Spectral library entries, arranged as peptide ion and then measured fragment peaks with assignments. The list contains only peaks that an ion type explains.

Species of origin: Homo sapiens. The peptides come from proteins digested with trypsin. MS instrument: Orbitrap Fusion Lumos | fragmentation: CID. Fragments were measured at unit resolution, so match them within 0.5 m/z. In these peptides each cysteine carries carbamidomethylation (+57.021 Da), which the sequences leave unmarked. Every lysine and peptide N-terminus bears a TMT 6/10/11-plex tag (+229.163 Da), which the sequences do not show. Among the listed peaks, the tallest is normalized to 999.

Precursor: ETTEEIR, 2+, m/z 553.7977
175.13[61] y1+
271.21[37] y2-NH3+
288.23[629] y2+
359.25[47] b1+
417.29[98] y3+
544.90[169] precursor-H2O++
561.32[26] b3+
647.35[27] y5+
690.40[216] b4+
691.41[12] b4+ isotope
748.42[61] y6+
791.44[81] a5+
819.48[999] b5+
820.44[73] b5+ isotope
932.55[127] b6+
933.63[17] b6+ isotope
Est. probability: 0.99

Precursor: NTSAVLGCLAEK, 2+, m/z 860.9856
344.38[86] b1+
376.39[242] y1+
445.28[71] b2+
505.40[188] y2+
532.37[150] b3+
576.47[171] y3+
603.50[270] b4+
674.41[119] a5+
689.44[114] y4+ or y11++
702.47[427] b5+
703.27[96] b5+ isotope
815.51[593] b6+
849.59[239] y5+
852.29[999] precursor-H2O++
872.63[89] b7+
906.52[739] y6+
1019.63[476] y7+
1020.65[89] y7+ isotope
1032.55[127] b8+
1118.68[295] y8+
1145.54[107] b9+
1189.75[186] y9+
1216.76[151] b10+
1276.72[176] y10+
1345.74[263] b11+
1377.77[139] y11+
Est. probability: 0.99

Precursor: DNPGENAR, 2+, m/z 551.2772
175.26[52] y1+
246.26[45] y2+
343.24[76] y3-NH3+
345.24[535] b1+
360.23[280] y3+
431.35[70] a2+
442.32[29] b2-NH3+
459.33[487] b2+
460.36[28] b2+ isotope
542.67[999] precursor-H2O++
613.39[92] b4+
626.31[26] y6-NH3+
643.41[370] y6+
644.48[29] y6+ isotope
714.48[66] a5+
739.44[36] y7-H2O+
740.38[59] y7-NH3+
742.45[481] b5+
743.41[48] b5+ isotope
757.43[683] y7+
758.49[62] y7+ isotope
856.45[181] b6+
927.47[190] b7+
928.46[29] b7+ isotope
Est. probability: 0.99

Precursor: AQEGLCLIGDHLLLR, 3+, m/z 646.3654
326.38[205] y5++
401.32[111] y3+
412.50[221] y7++
469.08[258] y8++
514.47[160] y4+
605.53[223] y10++
615.30[289] b4+
616.30[133] b4+ isotope
634.84[135] b10-H2O++
640.71[676] precursor-H2O+++
651.51[207] y5+
712.38[102] b11++
728.47[317] b5+
729.45[185] b5+ isotope
766.55[160] y6+
823.59[999] y7+
824.50[549] y7+ isotope
882.31[387] b14++
888.49[503] b6+
889.58[364] b6+ isotope
936.60[355] y8+
937.62[195] y8+ isotope
1001.53[350] b7+
1002.57[191] b7+ isotope
1049.73[195] y9+
1050.72[106] y9+ isotope
Est. probability: 0.99